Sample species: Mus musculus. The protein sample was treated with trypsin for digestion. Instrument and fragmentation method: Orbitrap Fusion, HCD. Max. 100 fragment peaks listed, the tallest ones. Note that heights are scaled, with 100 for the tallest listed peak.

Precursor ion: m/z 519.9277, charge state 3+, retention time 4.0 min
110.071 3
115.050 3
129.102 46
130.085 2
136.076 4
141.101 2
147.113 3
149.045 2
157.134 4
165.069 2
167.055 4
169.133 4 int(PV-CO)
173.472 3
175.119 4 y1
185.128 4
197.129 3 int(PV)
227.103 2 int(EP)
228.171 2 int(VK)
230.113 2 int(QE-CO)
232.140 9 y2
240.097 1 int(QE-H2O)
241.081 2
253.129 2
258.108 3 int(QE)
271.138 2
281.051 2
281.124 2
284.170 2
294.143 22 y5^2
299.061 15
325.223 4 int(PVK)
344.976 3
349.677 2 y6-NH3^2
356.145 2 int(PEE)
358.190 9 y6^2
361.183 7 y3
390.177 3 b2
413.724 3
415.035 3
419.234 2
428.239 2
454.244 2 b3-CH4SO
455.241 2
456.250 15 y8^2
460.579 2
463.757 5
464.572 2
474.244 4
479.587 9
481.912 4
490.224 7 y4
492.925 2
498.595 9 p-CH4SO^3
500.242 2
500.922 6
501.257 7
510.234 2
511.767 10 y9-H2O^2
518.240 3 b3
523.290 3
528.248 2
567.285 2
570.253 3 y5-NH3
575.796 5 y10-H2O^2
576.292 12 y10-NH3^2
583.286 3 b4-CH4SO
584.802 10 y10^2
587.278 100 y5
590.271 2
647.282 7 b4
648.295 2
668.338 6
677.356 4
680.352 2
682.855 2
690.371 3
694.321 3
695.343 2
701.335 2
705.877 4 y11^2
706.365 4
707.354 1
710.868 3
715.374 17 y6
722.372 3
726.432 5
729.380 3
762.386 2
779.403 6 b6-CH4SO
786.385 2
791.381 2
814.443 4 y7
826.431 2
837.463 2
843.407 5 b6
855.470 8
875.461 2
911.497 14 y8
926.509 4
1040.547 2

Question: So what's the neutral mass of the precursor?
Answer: A neutral mass of 1556.761 Da follows from (m/z − 1.00728) × 3.

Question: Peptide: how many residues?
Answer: Number of residues: 12.

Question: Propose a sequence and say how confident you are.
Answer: M(ox)K(gg)QEPVKPEEGR
Probability: 0.99